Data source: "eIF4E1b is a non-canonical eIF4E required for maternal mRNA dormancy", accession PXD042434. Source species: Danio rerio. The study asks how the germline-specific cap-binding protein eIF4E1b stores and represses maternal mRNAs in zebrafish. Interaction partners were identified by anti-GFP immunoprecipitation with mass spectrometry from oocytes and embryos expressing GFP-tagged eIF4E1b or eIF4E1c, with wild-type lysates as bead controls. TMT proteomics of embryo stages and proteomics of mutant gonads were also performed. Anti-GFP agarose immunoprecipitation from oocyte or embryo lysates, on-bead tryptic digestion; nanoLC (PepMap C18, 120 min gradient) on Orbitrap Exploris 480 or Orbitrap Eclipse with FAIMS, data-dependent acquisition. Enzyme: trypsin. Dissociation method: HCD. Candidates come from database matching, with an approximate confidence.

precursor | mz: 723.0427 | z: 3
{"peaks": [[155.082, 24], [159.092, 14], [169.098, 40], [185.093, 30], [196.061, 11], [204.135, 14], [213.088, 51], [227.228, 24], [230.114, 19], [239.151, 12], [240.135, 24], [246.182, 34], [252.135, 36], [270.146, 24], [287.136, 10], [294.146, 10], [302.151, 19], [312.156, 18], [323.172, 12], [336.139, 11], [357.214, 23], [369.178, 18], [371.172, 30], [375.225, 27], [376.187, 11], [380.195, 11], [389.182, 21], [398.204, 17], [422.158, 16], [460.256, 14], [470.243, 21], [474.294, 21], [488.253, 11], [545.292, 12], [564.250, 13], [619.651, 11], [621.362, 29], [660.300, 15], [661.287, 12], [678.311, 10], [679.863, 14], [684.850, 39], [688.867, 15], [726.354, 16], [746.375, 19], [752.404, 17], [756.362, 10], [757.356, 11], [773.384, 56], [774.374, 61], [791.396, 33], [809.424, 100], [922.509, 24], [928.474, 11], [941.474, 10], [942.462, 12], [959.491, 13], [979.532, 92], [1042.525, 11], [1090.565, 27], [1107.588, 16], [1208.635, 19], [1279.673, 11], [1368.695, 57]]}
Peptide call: QKEEYLPATQGLGMFVEVK - confident, 99%
Chemical formula: C98H155N23O30S | Calculated mass: 2166.1031 Da | Mass error: +1.5 ppm | Bond coverage: 13 of 18 | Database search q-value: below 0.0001 | Precursor neutral mass: 2166.106 Da | Stretches of unproven order: Q1-Y5, V18-K19
Fragment ions: 169.098 is internal-PA; 185.093 is b3-NH3^2; 230.114 is internal-TQ; 239.151 is b2-H2O; 240.135 is b2-NH3; 246.182 is y2; 252.135 is internal-PAT-H2O; 270.146 is internal-PAT; 287.136 is internal-TQG; 302.151 is internal-LGM; 336.139 is internal-GMF; 357.214 is y3-H2O; 369.178 is b3-NH3; 375.225 is y3; 376.187 is internal-FVE; 398.204 is internal-PATQ; 422.158 is internal-EEY; 474.294 is y4; 545.292 is y10-H2O^2; 621.362 is y5; 660.300 is b5-H2O; 661.287 is b5-NH3; 678.311 is b5; 688.867 is y13^2; 752.404 is y6; 773.384 is b6-H2O; 774.374 is b6-NH3; 791.396 is b6; 809.424 is y7; 922.509 is y8; 941.474 is b8-H2O; 942.462 is b8-NH3; 959.491 is b8; 979.532 is y9; 1042.525 is b9-H2O; 1090.565 is y10-NH3; 1107.588 is y10; 1208.635 is y11; 1279.673 is y12